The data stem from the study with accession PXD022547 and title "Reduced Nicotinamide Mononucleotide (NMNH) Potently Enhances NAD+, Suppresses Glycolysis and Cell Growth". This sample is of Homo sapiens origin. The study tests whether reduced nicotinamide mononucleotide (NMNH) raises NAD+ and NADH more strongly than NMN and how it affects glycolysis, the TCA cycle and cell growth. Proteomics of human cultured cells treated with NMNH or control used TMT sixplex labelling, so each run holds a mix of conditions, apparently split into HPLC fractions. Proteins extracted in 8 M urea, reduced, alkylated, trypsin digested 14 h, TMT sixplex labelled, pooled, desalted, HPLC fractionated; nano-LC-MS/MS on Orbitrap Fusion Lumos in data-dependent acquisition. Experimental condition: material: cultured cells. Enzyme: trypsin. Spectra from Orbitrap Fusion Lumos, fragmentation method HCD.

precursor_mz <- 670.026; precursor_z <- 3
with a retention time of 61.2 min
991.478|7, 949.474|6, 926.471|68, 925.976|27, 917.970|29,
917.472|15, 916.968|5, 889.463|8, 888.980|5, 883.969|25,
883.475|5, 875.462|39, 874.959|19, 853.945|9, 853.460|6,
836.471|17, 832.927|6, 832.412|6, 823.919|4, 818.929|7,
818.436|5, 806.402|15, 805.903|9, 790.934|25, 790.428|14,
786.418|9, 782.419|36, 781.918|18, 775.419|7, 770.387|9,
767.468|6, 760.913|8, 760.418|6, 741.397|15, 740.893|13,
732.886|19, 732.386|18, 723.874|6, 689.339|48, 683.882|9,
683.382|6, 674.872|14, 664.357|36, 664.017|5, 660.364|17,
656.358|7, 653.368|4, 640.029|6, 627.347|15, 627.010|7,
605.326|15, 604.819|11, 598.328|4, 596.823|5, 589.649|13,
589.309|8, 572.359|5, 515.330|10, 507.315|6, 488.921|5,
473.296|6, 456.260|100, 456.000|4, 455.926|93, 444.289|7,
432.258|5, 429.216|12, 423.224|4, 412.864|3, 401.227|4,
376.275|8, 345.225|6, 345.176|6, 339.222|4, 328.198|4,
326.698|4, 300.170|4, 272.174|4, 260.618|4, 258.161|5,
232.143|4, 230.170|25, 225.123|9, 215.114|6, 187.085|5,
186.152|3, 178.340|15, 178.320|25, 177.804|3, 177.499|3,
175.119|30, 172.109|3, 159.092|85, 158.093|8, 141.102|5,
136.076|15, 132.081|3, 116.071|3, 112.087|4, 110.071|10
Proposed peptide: [+42.0106]-SLWVDK[+229.1629]YRPC[+57.0215]SLGR, probability 99%
Elemental formula: C87[13C]4H143N24[15N]O24S
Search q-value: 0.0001
Labelled peaks: immonium R-NH3 = 112.087 | immonium Y = 136.076 | y_1-NH3 = 158.093 | immonium W = 159.092 | y_1 = 175.119 | y_2-NH3 = 215.114 | b_2-H2O = 225.123 | tag ion = 230.170 | y_2 = 232.143 | y_3-NH3 = 328.198 | y_6²⁺ = 345.176 | y_3 = 345.225 | y_7²⁺ = 423.224 | b_3 = 429.216 | y_4 = 432.258 | int. VDK[+229.1629] = 572.359 | y_13³⁺ = 627.010 | y_13³⁺+i = 627.347 | b_8²⁺ = 660.364 | parent-H2O³⁺ = 664.017 | parent-NH3³⁺ = 664.357 | y_9-NH3²⁺ = 674.872 | y_9²⁺ = 683.382 | y_9²⁺+i = 683.882 | y_6 = 689.339 | y_10-NH3²⁺ = 732.386 | y_10-NH3²⁺+i = 732.886 | y_10²⁺ = 740.893 | y_10²⁺+i = 741.397 | y_11-NH3²⁺ = 781.918 | y_11²⁺ = 790.428 | y_11²⁺+i = 790.934 | b_11-NH3²⁺ = 823.919 | b_11²⁺ = 832.412 | y_12-NH3²⁺ = 874.959 | y_12-NH3²⁺+i = 875.462 | y_12²⁺ = 883.475 | b_12²⁺ = 888.980 | b_13²⁺ = 917.472 | b_13²⁺+i = 917.970 | y_8-NH3 = 991.478